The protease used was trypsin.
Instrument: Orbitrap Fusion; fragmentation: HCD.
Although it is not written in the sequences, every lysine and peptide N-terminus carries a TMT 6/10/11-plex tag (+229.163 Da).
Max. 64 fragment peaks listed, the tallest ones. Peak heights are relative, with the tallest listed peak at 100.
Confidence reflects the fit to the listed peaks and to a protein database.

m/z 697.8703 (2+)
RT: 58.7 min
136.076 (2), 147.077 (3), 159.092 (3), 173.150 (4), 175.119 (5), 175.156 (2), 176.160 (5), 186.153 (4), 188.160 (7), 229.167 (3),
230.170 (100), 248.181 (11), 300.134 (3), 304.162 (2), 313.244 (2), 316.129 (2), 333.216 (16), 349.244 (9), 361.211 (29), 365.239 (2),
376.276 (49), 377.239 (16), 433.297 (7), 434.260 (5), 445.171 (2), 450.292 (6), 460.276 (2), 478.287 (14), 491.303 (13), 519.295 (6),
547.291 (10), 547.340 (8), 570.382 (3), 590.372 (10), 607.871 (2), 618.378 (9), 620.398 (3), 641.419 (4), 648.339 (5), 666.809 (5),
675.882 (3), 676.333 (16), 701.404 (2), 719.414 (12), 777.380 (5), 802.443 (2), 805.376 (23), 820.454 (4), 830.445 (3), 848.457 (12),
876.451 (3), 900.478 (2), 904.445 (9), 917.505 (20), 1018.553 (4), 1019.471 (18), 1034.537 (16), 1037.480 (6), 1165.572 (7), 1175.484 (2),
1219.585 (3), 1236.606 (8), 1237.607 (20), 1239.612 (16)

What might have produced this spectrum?
- MWEEVDK (almost certain)

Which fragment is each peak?
tag ion = 230.170, y1 = 376.276, b1 = 361.211, b4 = 805.376, b6 = 1019.471, a1 = 333.216, b3 = 676.333, y6 = 1034.537, y2 = 491.303, y5 = 848.457, y4 = 719.414, b2 = 547.291, y3 = 590.372, b5 = 904.445, a2 = 519.295, a4 = 777.380, a3 = 648.339, immonium W = 159.092, y5-H2O = 830.445, a5 = 876.451, int. WE = 316.129, y4-H2O = 701.404, int. WEE = 445.171

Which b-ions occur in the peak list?
b1, b2, b3, b4, b5 and b6.

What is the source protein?
Ciz1 zinc finger protein, isoform A (Ciz1, Q9VT61), residues 774 to 780.